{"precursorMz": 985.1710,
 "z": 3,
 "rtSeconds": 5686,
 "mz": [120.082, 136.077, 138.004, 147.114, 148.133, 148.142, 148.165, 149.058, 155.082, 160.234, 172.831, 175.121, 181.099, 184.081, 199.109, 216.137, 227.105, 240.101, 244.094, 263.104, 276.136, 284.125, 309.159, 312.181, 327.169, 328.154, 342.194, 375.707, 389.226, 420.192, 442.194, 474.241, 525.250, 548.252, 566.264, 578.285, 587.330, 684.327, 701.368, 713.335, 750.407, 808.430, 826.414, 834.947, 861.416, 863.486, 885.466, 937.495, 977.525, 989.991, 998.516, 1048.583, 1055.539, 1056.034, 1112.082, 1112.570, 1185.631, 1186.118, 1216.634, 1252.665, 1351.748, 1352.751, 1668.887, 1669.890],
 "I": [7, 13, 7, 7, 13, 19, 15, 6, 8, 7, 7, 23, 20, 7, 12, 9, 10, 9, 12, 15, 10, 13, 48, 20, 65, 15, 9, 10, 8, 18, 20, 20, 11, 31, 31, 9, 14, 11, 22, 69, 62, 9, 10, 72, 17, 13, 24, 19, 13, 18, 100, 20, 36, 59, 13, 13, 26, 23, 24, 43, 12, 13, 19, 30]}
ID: QQPTQFIN(+0.98)PETPGYVGFANLPNQVHR
Estimated probability: 50%
Other candidates: QQPTQFINPETPGYVGFANLPNQVHR picked at isotope +1 (prob. 40%)
From protein: Septin-2 (SEPTIN2, Q15019)
Position in protein: 4-29
Organism: Homo sapiens
What each peak is under the best match:
175.121,y1 +R
312.181,y2 +H
750.407,y6
375.707,y6^2
863.486,y7 +L
977.525,y8 +N
1048.583,y9 +A
1252.665,y11 +GF
1351.748,y12 +V
1668.887,y15 +PGY
834.947,y15^2
885.466,y16^2 +T
998.516,y18^2 +PE
1056.034,y19^2 +N(+0.98)
1112.570,y20^2 +I
1186.118,y21^2 +F
1055.539,b9
989.991,y18-17^2
240.101,b2-17
566.264,b5-17
713.335,b6-17
826.414,b7-17
155.082,int PG
181.099,int PT-18
199.109,int PT
227.105,int PE
276.136,int QF
309.159,int QPT-18
327.169,int QPT
328.154,int PET
474.241,int PTQF
120.082,Imm-F
136.077,Imm-Y
1352.751,y12+i
1669.890,y15+i

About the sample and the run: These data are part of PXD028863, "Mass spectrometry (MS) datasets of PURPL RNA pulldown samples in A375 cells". The sample was sourced from Homo sapiens. Sample conditions: strain: A375; material: cell lysate; treatment: RNA pulldown bait PURPL RNA; extract: RNA pulldown, in-gel trypsin digest. Proteolysis: trypsin. Tandem mass spectra were obtained on Orbitrap Fusion by means of HCD fragmentation.